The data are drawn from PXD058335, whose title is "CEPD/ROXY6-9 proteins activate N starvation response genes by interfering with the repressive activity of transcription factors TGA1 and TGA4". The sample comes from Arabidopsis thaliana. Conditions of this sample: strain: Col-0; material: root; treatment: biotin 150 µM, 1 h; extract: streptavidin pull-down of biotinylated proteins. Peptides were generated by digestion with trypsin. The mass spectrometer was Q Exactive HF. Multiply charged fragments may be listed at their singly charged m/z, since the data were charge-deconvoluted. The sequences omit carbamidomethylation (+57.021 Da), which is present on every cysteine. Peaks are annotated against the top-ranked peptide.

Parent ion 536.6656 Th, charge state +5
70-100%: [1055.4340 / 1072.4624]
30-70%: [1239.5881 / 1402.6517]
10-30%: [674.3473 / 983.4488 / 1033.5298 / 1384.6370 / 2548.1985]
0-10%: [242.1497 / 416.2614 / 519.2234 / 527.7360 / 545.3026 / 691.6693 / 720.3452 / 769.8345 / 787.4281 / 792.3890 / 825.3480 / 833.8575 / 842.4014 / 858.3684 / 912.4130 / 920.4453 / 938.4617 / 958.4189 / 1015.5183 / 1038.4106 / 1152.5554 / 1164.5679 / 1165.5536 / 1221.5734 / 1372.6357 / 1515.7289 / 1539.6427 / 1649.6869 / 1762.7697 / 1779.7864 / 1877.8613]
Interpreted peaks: 416.2614 = y3; 545.3026 = y4; 674.3473 = y5; 787.4281 = y6; 1152.5554 = y9; 1239.5881 = y10; 1402.6517 = y11; 1515.7289 = y12; 242.1497 = b2; 1033.5298 = b9; 1164.5679 = b10; 1779.7864 = b15; 1221.5734 = y10-H2O; 1384.6370 = y11-H2O; 2548.1985 = y21-H2O; 1015.5183 = b9-H2O; 1762.7697 = b15-NH3
Candidate peptides:
1. IQVEHPVTEMIYSVDLIEEQIR and a calcium ion in place of two protons (+37.947 Da), position not fixed by the fragments (fairly high)